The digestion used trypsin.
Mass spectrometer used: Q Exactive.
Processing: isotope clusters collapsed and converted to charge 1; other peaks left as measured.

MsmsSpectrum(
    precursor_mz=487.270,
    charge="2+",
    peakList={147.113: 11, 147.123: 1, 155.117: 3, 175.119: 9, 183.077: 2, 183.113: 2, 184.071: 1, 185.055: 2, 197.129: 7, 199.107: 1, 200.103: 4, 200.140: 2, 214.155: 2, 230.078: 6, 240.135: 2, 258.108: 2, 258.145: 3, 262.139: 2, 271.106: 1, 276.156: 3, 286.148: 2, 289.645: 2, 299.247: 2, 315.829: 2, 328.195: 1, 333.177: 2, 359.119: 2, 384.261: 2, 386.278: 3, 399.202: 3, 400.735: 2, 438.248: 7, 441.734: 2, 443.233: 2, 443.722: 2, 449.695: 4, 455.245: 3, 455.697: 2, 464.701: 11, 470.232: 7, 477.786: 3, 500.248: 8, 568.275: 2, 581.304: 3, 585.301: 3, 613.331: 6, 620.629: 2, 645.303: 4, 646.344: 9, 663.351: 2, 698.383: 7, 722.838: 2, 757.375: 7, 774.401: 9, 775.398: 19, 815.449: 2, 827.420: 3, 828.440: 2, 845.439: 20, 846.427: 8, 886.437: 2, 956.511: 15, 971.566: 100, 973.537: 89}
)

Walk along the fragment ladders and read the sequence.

Converting the precursor at m/z 487.270 (2+) to neutral mass gives 972.525 Da.

y ions, from the C-terminus, starting at water plus a proton (19.018):
y1 147.113: +128.095 = K
y2 276.156: +129.043 = E
y 646.344: +370.188 = residues not identified by this step
y 774.401: +128.057 = Q
y 845.439: +71.038 = A
Final y -> MH+: 128.09 = K

Starting from a proton (1.007), the b series reads from the N-terminus:
b2 200.140: +199.133 = a gap that may be A + K (this step gives no order)
b3 328.195: +128.055 = Q
b5 585.301: +257.106 = a gap that may be A + W, or E + Q (this step gives no order)
b6 698.383: +113.082 = L/I
b7 827.420: +129.037 = E
Delta (MH+ - H2O - last b): 128.10 = K

Sequence with mass gaps: KAQ<257.106>LEK. Each L may be isoleucine.

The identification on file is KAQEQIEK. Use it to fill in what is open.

257.106 Da is EQ, whose residues add up to 257.101.
Total: 972.524 Da calculated, 972.525 Da from the precursor.

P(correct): 99%
Peak identities:
147.113	y1
183.113	b2-17
200.140	b2
258.145	y2-18
276.156	y2
328.195	b3
568.275	b5-17
585.301	b5
646.344	y5
698.383	b6
757.375	y6-17
774.401	y6
827.420	b7
845.439	y7
973.537	precursor